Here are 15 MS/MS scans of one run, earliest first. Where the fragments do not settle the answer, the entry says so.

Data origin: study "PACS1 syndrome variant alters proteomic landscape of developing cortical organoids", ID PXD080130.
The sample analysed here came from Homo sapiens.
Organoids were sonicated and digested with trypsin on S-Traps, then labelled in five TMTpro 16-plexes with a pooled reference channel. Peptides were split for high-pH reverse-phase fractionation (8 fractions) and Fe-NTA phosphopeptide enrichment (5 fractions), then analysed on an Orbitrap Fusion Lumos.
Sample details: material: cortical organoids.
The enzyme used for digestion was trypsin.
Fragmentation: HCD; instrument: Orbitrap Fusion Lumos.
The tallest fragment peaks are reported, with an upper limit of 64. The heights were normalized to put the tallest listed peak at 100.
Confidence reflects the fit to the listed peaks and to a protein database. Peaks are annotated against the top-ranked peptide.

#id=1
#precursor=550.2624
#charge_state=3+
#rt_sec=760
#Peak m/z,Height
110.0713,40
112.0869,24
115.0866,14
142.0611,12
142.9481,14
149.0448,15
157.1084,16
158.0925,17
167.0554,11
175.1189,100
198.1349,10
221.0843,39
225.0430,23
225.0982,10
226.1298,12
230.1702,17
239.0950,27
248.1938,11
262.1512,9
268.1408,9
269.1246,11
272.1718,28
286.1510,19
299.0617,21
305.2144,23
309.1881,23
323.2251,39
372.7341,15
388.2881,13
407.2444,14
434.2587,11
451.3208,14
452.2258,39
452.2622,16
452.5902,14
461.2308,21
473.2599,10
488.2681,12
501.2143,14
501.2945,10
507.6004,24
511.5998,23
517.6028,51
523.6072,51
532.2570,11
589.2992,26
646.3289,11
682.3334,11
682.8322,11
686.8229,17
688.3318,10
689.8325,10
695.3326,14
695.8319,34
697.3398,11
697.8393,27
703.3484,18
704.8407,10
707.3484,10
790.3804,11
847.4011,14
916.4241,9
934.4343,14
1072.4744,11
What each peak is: 175.1189 (y1), 589.2992 (y7), 646.3289 (y8), 703.3484 (y9), 790.3804 (y10), 847.4011 (y11), 934.4343 (y12), 157.1084 (y1-H2O), 158.0925 (y1-NH3), 286.1510 (y3-NH3), 916.4241 (y12-H2O), 697.3398 (b3-H2O), 309.1881 (b3-H3PO4(2+)), 517.6028 (prec-H3PO4(3+)), 112.0869 (imm R-NH3), 305.2144 (whole tag)
Rank 1: [TMTpro]-RSS[Phospho]SGSGGGGTAGAR
Chance of being right: 75%
Lower-ranked matches: [TMTpro]-RS[Phospho]SSGSGGGGTAGAR [20%]
Localization is not certain.

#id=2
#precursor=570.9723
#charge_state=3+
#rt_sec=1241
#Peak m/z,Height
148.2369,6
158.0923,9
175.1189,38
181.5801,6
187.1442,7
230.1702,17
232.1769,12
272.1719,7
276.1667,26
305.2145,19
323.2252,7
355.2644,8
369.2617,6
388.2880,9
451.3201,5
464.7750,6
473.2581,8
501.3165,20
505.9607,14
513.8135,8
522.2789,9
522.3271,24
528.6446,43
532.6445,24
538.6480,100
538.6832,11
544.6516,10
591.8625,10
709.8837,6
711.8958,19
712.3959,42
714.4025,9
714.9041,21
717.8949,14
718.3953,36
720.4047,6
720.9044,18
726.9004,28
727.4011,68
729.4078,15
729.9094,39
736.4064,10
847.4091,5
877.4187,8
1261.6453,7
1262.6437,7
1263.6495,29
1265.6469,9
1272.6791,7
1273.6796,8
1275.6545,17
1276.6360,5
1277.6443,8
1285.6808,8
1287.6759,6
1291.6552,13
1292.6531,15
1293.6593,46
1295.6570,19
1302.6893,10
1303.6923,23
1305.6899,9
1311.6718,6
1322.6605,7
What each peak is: 175.1189 (y1), 276.1667 (y2), 369.2617 (b1(2+)), 158.0923 (y1-NH3), 305.2145 (whole tag)
Rank 1: [TMTpro]-K[TMTpro]AQGS[Phospho]TSSTR
Chance of being right: 30%
Lower-ranked matches: [TMTpro]-K[TMTpro]AQGSTSS[Phospho]TR [25%]; [TMTpro]-K[TMTpro]AQGSTS[Phospho]STR [15%]; [TMTpro]-K[TMTpro]AQGST[Phospho]SSTR [15%]
Localization is not certain.

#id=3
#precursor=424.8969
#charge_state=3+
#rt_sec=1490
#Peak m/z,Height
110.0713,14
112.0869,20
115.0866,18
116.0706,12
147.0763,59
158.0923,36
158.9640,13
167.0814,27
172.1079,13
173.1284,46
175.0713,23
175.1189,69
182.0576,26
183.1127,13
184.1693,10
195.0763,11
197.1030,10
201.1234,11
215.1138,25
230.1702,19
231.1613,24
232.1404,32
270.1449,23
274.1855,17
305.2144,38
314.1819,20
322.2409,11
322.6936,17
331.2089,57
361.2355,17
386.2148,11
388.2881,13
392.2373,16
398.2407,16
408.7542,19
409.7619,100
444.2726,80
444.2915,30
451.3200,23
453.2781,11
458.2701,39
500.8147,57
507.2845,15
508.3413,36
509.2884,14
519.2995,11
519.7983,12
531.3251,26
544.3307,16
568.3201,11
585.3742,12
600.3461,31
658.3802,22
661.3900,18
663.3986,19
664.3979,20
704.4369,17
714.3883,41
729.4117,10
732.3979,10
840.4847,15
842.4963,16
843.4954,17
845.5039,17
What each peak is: 175.1189 (y1), 232.1404 (y2), 331.2089 (y3), 444.2915 (y4), 531.3251 (y5), 231.1613 (b1(2+)), 158.0923 (y1-NH3), 215.1138 (y2-NH3), 314.1819 (y3-NH3), 600.3461 (y6-H3PO4), 714.3883 (y7-H3PO4), 322.6936 (b3-H3PO4(2+)), 392.2373 (prec-H3PO4(3+)), 112.0869 (imm R-NH3), 305.2144 (whole tag)
Rank 1: [TMTpro]-RNS[Phospho]SIVGR
Chance of being right: 99%
Chemical formula: C43[13C]7H91N16[15N]2O18P

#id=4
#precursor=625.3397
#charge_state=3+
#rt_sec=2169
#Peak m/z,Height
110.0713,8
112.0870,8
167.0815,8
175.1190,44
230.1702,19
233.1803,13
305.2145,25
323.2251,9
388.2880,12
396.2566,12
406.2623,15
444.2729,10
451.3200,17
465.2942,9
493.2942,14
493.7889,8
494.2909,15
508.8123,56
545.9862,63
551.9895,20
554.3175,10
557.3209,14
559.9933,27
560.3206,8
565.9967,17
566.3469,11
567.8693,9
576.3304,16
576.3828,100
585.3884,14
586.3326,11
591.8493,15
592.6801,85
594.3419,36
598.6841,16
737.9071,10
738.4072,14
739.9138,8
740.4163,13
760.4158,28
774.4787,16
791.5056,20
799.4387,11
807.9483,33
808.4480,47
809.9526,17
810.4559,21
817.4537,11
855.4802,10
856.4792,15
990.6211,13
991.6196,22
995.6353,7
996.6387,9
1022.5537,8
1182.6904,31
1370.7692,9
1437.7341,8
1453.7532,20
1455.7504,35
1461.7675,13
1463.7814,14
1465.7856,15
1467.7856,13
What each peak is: 175.1190 (y1), 791.5056 (y4), 396.2566 (y4(2+)), 508.8123 (y6(2+)), 406.2623 (b1), 493.2942 (b2), 594.3419 (b3), 774.4787 (y4-NH3), 1182.6904 (y8-H3PO4), 591.8493 (y8-H3PO4(2+)), 1370.7692 (y10-H3PO4), 576.3304 (b3-H2O), 760.4158 (b5-H3PO4), 465.2942 (a2), 566.3469 (a3), 592.6801 (prec-H3PO4(3+)), 112.0870 (imm R-NH3), 305.2145 (whole tag)
Rank 1: [TMTpro]-TSTPS[Phospho]PQPSK[TMTpro]R
Chance of being right: 99%
Chemical formula: C65[13C]14H135N18[15N]4O27P

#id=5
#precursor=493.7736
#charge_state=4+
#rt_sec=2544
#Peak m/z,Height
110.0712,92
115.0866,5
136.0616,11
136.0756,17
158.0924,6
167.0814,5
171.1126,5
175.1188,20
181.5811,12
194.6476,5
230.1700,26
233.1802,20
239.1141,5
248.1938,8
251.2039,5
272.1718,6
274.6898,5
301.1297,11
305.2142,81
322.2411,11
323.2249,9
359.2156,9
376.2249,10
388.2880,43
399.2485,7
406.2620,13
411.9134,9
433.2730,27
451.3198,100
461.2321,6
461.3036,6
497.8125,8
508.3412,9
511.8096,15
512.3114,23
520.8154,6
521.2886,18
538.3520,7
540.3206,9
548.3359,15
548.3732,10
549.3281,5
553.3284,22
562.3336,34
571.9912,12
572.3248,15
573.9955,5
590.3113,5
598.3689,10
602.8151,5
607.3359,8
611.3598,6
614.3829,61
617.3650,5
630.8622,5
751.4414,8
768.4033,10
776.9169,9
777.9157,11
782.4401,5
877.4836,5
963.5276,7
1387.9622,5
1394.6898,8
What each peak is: 451.3198 (y1), 614.3829 (y2), 751.4414 (y3), 376.2249 (y3(2+)), 406.2620 (b1), 521.2886 (b2), 590.3113 (b3-H3PO4), 511.8096 (b4-H3PO4(2+)), 562.3336 (b5-H3PO4(2+)), 630.8622 (b6-H3PO4(2+)), 110.0712 (imm H), 136.0756 (imm Y), 305.2142 (whole tag)
Rank 1: [TMTpro]-TDS[Phospho]K[TMTpro]THYK[TMTpro]
Chance of being right: 85%
Lower-ranked matches: [TMTpro]-TDSK[TMTpro]T[Phospho]HYK[TMTpro] [15%]
Localization is not certain.
Chemical formula: C66[13C]21H142N15[15N]6O27P

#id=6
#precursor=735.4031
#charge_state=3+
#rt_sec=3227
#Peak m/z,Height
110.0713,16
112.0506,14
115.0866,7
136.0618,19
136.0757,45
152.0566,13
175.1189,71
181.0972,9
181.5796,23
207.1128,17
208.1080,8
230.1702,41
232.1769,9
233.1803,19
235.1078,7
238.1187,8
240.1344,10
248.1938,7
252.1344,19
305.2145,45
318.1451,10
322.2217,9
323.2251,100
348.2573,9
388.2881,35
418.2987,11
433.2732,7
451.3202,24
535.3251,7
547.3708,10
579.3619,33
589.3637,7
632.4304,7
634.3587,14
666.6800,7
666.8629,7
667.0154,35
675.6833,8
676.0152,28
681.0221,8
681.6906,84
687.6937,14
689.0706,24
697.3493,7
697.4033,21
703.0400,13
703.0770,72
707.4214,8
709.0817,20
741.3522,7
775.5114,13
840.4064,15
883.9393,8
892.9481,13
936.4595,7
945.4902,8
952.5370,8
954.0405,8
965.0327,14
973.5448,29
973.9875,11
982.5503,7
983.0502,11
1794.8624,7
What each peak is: 175.1189 (y1), 775.5114 (y4), 418.2987 (b1), 632.4304 (b3), 305.2145 (whole tag)
Rank 1: [TMTpro]-LITSEEERS[Phospho]PAK[TMTpro]R
Chance of being right: 50%
Lower-ranked matches: [TMTpro]-LITS[Phospho]EEERSPAK[TMTpro]R [40%]
Localization is not certain.

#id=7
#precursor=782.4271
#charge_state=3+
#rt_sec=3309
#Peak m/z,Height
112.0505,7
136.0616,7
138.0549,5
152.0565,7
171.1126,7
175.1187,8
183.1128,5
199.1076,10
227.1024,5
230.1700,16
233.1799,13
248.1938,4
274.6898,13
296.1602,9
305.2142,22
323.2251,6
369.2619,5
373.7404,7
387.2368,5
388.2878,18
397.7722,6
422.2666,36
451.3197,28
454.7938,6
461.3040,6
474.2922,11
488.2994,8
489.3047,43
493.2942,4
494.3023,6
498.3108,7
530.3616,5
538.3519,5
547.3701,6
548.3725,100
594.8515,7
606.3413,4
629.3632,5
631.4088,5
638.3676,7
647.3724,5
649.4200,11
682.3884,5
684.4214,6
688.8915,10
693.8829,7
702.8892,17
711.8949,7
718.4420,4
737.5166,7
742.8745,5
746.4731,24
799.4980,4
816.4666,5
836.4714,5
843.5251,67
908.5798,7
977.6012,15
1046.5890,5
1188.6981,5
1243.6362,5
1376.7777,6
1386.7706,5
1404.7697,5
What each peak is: 451.3197 (y1), 548.3725 (y2), 274.6898 (y2(2+)), 649.4200 (y3), 746.4731 (y4), 373.7404 (y4(2+)), 843.5251 (y5), 422.2666 (y5(2+)), 737.5166 (b1), 369.2619 (b1(2+)), 397.7722 (b2(2+)), 908.5798 (b3), 454.7938 (b3(2+)), 530.3616 (y2-H2O), 631.4088 (y3-H2O), 977.6012 (b4-H3PO4), 489.3047 (b4-H3PO4(2+)), 1188.6981 (b6-H3PO4), 594.8515 (b6-H3PO4(2+)), 638.3676 (b7-H3PO4(2+)), 1404.7697 (b8-H3PO4), 702.8892 (b8-H3PO4(2+)), 742.8745 (b8-H2O(2+)), 171.1126 (int PT-CO), 199.1076 (int PT), 227.1024 (int EP), 296.1602 (int PPT), 305.2142 (whole tag)
Rank 1: [TMTpro]-K[TMTpro]GNS[Phospho]PNSEPPTPK[TMTpro]
Chance of being right: 99%
Chemical formula: C81[13C]21H169N20[15N]6O33P

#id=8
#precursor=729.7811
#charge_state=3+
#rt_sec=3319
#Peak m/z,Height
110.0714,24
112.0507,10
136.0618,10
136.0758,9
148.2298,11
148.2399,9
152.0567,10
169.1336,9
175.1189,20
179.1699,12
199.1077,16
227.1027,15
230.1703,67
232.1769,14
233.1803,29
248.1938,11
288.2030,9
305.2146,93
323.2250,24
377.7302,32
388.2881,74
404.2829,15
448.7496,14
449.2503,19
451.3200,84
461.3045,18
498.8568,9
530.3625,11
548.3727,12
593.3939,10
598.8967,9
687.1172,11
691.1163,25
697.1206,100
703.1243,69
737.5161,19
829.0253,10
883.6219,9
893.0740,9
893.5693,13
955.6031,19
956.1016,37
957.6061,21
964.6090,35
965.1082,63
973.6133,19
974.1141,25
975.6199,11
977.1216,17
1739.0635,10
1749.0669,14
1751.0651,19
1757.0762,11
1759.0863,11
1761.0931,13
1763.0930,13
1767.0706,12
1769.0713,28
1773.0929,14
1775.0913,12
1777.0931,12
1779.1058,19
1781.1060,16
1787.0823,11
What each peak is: 451.3200 (y1), 883.6219 (y2), 498.8568 (y3(2+)), 598.8967 (y5(2+)), 737.5161 (b1), 893.5693 (b3-H3PO4), 964.6090 (b4-H3PO4), 697.1206 (prec-H3PO4(3+)), 305.2146 (whole tag)
Rank 1: [TMTpro]-K[TMTpro]SS[Phospho]AELK[TMTpro]K[TMTpro]
Chance of being right: 70%
Lower-ranked matches: [TMTpro]-K[TMTpro]S[Phospho]SAELK[TMTpro]K[TMTpro] [30%]
Localization is not certain.

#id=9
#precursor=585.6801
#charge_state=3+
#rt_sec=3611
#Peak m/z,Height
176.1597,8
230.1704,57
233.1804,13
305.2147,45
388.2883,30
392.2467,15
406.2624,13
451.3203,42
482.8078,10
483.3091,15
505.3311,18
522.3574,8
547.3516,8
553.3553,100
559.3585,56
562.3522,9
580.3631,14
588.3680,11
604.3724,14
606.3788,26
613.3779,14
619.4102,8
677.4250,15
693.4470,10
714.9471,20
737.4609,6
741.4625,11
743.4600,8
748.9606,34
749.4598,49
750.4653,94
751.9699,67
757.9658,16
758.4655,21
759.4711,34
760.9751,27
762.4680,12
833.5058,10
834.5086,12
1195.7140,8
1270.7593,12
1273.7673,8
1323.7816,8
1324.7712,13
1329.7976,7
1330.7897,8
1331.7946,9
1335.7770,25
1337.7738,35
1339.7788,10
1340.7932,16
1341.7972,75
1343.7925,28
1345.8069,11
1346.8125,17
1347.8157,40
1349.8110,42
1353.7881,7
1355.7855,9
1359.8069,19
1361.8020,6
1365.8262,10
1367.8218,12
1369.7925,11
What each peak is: 451.3203 (y1), 580.3631 (y2), 693.4470 (y3), 392.2467 (b1), 562.3522 (y2-H2O), 762.4680 (y4-H3PO4), 833.5058 (y5-H3PO4), 482.8078 (b4-H3PO4(2+)), 305.2147 (whole tag)
Rank 1: [TMTpro]-SK[TMTpro]AS[Phospho]LEK[TMTpro]
Chance of being right: 90%
Chemical formula: C56[13C]21H135N12[15N]6O24P

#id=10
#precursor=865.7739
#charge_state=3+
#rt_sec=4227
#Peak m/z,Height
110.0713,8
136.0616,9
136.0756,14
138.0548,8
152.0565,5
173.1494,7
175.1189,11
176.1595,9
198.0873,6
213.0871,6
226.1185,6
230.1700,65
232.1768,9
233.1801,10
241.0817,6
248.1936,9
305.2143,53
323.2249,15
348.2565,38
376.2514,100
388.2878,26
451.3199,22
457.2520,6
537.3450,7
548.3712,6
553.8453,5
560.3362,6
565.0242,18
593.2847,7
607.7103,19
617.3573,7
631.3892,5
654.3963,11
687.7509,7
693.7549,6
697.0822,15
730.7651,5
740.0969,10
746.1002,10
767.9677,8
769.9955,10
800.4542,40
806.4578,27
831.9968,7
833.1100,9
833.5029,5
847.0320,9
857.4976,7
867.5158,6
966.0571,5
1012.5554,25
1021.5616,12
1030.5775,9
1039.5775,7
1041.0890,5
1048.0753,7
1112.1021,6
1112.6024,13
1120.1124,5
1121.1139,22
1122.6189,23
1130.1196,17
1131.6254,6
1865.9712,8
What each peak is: 376.2514 (b1), 560.3362 (b3), 617.3573 (b4), 553.8453 (b6(2+)), 769.9955 (b7(2+)), 847.0320 (b9-H3PO4(2+)), 1030.5775 (b12-NH3(2+)), 348.2565 (a1), 833.1100 (prec-H3PO4(3+)), 136.0756 (imm Y), 305.2143 (whole tag)
Rank 1: [TMTpro]-APSGGK[TMTpro]K[TMTpro]AT[Phospho]QASQEY[Phospho]
Chance of being right: 55%
Lower-ranked matches: [TMTpro]-APSGGK[TMTpro]K[TMTpro]AT[Phospho]QAS[Phospho]QEY [20%]; [TMTpro]-APSGGK[TMTpro]K[TMTpro]ATQAS[Phospho]QEY[Phospho] [15%]
Localization is not certain.

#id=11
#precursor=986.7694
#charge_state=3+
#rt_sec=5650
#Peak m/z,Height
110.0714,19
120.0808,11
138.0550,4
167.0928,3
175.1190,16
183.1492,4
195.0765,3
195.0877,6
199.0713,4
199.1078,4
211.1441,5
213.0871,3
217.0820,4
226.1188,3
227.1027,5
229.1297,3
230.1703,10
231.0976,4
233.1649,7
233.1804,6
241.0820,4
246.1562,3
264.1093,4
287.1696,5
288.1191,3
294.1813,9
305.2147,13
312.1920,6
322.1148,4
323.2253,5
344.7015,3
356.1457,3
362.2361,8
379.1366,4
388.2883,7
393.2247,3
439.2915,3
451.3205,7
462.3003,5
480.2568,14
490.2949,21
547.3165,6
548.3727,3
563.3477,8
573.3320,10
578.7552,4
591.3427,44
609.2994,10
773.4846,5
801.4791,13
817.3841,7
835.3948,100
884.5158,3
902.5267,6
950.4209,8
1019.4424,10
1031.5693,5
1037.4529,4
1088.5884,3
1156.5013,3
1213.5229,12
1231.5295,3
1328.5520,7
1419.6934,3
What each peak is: 175.1190 (y1), 246.1562 (y2), 393.2247 (y3), 480.2568 (y4), 609.2994 (y5), 835.3948 (y7), 950.4209 (y8), 362.2361 (b1), 490.2949 (b2), 591.3427 (b3), 801.4791 (b5), 902.5267 (b6), 1031.5693 (b7), 1088.5884 (b8), 1419.6934 (b11), 229.1297 (y2-NH3), 817.3841 (y7-H2O), 1019.4424 (y9-H3PO4), 1156.5013 (y10-H3PO4), 578.7552 (y10-H3PO4(2+)), 1213.5229 (y11-H3PO4), 1328.5520 (y12-H3PO4), 573.3320 (b3-H2O), 884.5158 (b6-H2O), 462.3003 (a2), 563.3477 (a3), 773.4846 (a5), 167.0928 (int GH-CO), 183.1492 (int PL-CO), 195.0877 (int GH), 199.0713 (int SE-H2O), 199.1078 (int TP), 211.1441 (int PL), 213.0871 (int DP), 217.0820 (int SE), 227.1027 (int PE), 231.0976 (int TE), 288.1191 (int TEG), 294.1813 (int TPL-H2O), 312.1920 (int TPL), 356.1457 (int PEE), 110.0714 (imm H), 120.0808 (imm F), 305.2147 (whole tag)
Rank 1: [TMTpro]-GQTPLTEGSEDLDGHS[Phospho]DPEESFAR
Chance of being right: 99%
Chemical formula: C114[13C]7H186N31[15N]2O51P

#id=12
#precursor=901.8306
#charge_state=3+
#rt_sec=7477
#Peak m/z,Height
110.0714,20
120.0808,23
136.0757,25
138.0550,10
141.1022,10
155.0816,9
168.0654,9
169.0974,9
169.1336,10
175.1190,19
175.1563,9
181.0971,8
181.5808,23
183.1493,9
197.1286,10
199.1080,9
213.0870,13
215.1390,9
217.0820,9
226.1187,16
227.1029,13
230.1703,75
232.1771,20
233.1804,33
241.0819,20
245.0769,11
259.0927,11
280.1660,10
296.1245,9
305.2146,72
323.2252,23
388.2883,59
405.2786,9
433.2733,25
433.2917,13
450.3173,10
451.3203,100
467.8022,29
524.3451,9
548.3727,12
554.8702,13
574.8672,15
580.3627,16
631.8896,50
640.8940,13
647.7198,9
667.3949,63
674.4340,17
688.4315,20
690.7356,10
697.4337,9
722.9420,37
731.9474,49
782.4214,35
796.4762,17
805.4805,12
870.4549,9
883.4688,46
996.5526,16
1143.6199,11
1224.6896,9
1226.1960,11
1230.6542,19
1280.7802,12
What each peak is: 451.3203 (y1), 580.3627 (y2), 667.3949 (y3), 782.4214 (y4), 883.4688 (y5), 996.5526 (y6), 1143.6199 (y7), 1230.6542 (y8), 433.2733 (b1), 433.2917 (b2(2+)), 467.8022 (b3-H3PO4(2+)), 524.3451 (b4-H3PO4(2+)), 574.8672 (b5-H3PO4(2+)), 631.8896 (b6-H3PO4(2+)), 688.4315 (b7-H3PO4(2+)), 731.9474 (b8-H3PO4(2+)), 805.4805 (b9-H3PO4(2+)), 405.2786 (a1), 197.1286 (int LT-H2O), 215.1390 (int LT), 217.0820 (int TD), 120.0808 (imm F), 305.2146 (whole tag)
Rank 1: [TMTpro]-QK[TMTpro]S[Phospho]LTNLSFLTDSEK[TMTpro]
Chance of being right: 98%
Chemical formula: C98[13C]21H199N22[15N]6O39P

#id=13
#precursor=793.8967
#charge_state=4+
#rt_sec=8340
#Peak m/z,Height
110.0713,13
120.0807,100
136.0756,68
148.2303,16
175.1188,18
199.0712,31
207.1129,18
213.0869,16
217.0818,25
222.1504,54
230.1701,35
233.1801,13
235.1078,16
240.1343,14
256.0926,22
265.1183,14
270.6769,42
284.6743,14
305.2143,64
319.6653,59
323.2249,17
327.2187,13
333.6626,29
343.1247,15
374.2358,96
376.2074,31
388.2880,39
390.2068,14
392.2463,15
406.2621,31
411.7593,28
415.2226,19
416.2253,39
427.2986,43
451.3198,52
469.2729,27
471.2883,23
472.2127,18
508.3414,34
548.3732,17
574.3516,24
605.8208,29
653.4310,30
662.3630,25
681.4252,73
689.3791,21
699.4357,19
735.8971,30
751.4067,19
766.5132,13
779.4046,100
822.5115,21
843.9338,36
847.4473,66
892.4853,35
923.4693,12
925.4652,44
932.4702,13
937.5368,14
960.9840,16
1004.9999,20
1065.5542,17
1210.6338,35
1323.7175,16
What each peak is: 175.1188 (y1), 390.2068 (y4), 822.5115 (y5), 411.7593 (y5(2+)), 937.5368 (y6), 469.2729 (y6(2+)), 1210.6338 (y9), 605.8208 (y9(2+)), 1323.7175 (y10), 662.3630 (y10(2+)), 735.8971 (y11(2+)), 843.9338 (y13(2+)), 925.4652 (y14(2+)), 960.9840 (y15(2+)), 472.2127 (b1), 779.4046 (b4), 892.4853 (b5), 471.2883 (b2-H3PO4), 681.4252 (b4-H3PO4), 751.4067 (a4), 120.0807 (imm F), 136.0756 (imm Y), 305.2143 (whole tag)
Rank 1: [TMTpro]-S[Phospho]PPLIGSESAYESFLSADDK[TMTpro]ASGR
Chance of being right: 99%
Chemical formula: C123[13C]14H217N30[15N]4O49P

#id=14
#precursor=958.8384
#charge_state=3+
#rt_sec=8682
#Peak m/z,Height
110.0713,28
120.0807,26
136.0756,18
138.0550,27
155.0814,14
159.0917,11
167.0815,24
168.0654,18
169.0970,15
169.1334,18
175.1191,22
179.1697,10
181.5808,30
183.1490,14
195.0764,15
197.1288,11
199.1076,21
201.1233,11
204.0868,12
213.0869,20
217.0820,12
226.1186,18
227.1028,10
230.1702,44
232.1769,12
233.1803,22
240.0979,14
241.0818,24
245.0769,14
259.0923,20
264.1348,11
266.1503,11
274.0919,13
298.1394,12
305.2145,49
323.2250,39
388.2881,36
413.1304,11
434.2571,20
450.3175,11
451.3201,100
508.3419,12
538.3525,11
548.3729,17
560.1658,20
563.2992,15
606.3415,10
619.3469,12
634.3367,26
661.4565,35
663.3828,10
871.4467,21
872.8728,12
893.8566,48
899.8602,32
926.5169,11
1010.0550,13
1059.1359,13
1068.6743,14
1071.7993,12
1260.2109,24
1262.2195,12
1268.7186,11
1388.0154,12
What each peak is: 451.3201 (y1), 661.4565 (y3), 434.2571 (b1), 563.2992 (b2), 634.3367 (b3), 1068.6743 (y7-H3PO4), 871.4467 (b6-H3PO4), 619.3469 (b9-H3PO4(2+)), 606.3415 (a3), 298.1394 (int EAP), 136.0756 (imm Y), 305.2145 (whole tag)
Rank 1: [TMTpro]-EEAPAS[Phospho]PLRPLYPQIS[Phospho]PLK[TMTpro]
Chance of being right: 90%
Chemical formula: C113[13C]14H208N26[15N]4O40P2

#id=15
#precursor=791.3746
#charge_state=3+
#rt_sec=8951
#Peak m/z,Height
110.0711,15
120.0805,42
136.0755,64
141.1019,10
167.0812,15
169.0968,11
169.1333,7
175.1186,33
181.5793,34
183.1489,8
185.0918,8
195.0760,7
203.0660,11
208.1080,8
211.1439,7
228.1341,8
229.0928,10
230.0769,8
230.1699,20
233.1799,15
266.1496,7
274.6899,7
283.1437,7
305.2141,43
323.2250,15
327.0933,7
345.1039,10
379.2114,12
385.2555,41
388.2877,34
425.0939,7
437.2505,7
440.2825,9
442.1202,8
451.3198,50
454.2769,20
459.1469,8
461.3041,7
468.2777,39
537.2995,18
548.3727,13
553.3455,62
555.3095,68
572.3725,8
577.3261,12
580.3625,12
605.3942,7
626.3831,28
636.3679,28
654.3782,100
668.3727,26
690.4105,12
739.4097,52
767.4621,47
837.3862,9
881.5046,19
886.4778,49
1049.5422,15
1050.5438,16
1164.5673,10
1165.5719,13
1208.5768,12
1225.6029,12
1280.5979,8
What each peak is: 175.1186 (y1), 385.2555 (y3), 837.3862 (y7), 468.2777 (b1), 555.3095 (b2), 654.3782 (b3), 767.4621 (b4), 881.5046 (b5), 1225.6029 (b8), 454.2769 (y4-H3PO4), 553.3455 (y5-H3PO4), 668.3727 (y6-H3PO4), 739.4097 (y7-H3PO4), 886.4778 (y8-H3PO4), 1049.5422 (y9-H3PO4), 1164.5673 (y10-H3PO4), 537.2995 (b2-H2O), 636.3679 (b3-H2O), 1208.5768 (b8-NH3), 440.2825 (a1), 626.3831 (a3), 183.1489 (int PL-CO), 211.1439 (int PL), 228.1341 (int LN), 229.0928 (int NN), 230.0769 (int ND), 345.1039 (int NDD), 459.1469 (int NNDD), 120.0805 (imm F), 136.0755 (imm Y), 305.2141 (whole tag), 1050.5438 (y9-H3PO4 isotope), 1165.5719 (y10-H3PO4 isotope)
Rank 1: [TMTpro]-YSVLNNDDYFADVS[Phospho]PLR
Chance of being right: 99%
Chemical formula: C97[13C]7H156N23[15N]2O36P